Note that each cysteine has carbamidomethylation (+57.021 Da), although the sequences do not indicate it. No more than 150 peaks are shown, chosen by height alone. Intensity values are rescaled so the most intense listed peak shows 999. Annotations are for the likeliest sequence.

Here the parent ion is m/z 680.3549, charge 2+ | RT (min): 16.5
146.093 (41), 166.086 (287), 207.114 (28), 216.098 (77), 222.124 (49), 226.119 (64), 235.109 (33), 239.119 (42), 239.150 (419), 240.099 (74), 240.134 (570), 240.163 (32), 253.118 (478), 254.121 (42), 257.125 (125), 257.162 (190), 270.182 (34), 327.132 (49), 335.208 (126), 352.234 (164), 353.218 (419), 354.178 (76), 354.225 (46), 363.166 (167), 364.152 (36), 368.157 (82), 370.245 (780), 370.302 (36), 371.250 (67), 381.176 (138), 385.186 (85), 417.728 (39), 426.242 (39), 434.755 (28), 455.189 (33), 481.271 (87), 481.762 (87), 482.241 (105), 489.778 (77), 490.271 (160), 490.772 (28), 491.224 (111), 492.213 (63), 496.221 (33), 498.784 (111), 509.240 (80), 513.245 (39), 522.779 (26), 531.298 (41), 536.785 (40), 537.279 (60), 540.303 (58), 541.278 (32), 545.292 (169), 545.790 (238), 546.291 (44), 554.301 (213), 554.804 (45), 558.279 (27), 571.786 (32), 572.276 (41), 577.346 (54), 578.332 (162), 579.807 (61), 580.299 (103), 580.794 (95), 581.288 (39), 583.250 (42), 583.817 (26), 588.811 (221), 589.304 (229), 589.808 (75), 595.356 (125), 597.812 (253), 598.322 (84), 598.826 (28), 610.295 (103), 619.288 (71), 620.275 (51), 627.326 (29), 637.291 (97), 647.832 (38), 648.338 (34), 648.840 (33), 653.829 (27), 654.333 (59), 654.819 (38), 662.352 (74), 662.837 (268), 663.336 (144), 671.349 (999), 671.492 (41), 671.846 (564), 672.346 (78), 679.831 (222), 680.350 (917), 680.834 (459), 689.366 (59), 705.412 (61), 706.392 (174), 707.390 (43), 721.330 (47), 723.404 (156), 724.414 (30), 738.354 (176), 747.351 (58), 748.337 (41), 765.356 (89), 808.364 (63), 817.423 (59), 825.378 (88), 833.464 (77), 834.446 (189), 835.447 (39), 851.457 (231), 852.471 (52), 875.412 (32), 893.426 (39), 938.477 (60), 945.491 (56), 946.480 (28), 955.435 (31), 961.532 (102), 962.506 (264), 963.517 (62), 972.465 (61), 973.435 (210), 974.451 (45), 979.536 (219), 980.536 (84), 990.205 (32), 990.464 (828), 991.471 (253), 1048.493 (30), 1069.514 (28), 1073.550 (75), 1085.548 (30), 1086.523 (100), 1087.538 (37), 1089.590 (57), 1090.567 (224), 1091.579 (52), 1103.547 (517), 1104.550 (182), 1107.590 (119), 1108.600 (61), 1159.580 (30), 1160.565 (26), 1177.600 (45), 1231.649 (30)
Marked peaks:
ion	m/z
y1+	166.09
y2+	253.12
y3+	381.18
y4+	509.24
y5+	637.29
y6+	765.36
y7+	893.43
y8+	990.46
y9+	1103.55
y10+	1231.65
b2+	257.16
b3+	370.25
b5+	595.36
b6+	723.40
b7+	851.46
b7++	426.24
b8+	979.54
b8++	490.27
b9+	1107.59
b9++	554.30
b10++	597.81
y2-H2O+	235.11
y3-H2O+	363.17
y3-NH3+	364.15
y4-H2O+	491.22
y4-NH3+	492.21
y5-H2O+	619.29
y5-NH3+	620.28
y6-H2O+	747.35
y6-NH3+	748.34
y7-H2O+	875.41
y8-H2O+	972.47
y8-NH3+	973.44
y9-H2O+	1085.55
y9-NH3+	1086.52
b2-H2O+	239.15
b2-NH3+	240.13
b3-H2O+	352.23
b3-NH3+	353.22
b5-H2O+	577.35
b5-NH3+	578.33
b6-H2O+	705.41
b6-NH3+	706.39
b7-H2O+	833.46
b7-NH3+	834.45
b7-NH3++	417.73
b8-H2O+	961.53
b8-NH3+	962.51
b8-H2O++	481.27
b8-NH3++	481.76
b9-H2O+	1089.59
b9-NH3+	1090.57
b9-H2O++	545.29
b9-NH3++	545.79
b10-NH3+	1177.60
b10-H2O++	588.81
b10-NH3++	589.30
precursor-H2O++	671.35
precursor++	680.35
internal QS	216.10
internal PQ	226.12
internal QQ	257.13
internal PQQ	354.18
internal QQQ	385.19
internal QQQQ	513.25
internal PQQQQ	610.30
internal PQQQQQ	738.35
y2+ M+1	254.12
b3-NH3+ M+1	354.23
b3+ M+1	371.25
b8++ M+1	490.77
b9-NH3++ M+1	546.29
b9++ M+1	554.80
b10-NH3++ M+1	589.81
precursor-H2O++ M+1	671.85
precursor-H2O++ M+2	672.35
b6-NH3+ M+1	707.39
b6+ M+1	724.41
b7-NH3+ M+1	835.45
b8-NH3+ M+1	963.52
b8+ M+1	980.54
y8+ M+1	991.47
b9-NH3+ M+1	1091.58
y9+ M+1	1104.55
b9+ M+1	1108.60
Match: QKLPQQQQQSF
Reliability: 99%
Also possible: none close
Elemental formula: C59H94N18O19 | Calculated monoisotopic mass: 1358.6943 Da | Share of listed intensity explained: 78% | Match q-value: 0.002 | Protein match: Prospero homeobox protein 1 (Prox1, P48437) | Protein's organism: Mus musculus | Neutral mass: 1358.695 Da | Peptide ends: one end was not made by the enzyme | Order taken from the database: none

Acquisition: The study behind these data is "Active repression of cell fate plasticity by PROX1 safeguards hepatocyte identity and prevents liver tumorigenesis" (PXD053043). This sample is of Mus musculus origin. Sample conditions: strain: C57BL/6N; extract: nuclear lysate immunoprecipitation. Cleaved with trypsin. MS2 spectra: HCD, acquired on Orbitrap Exploris 480.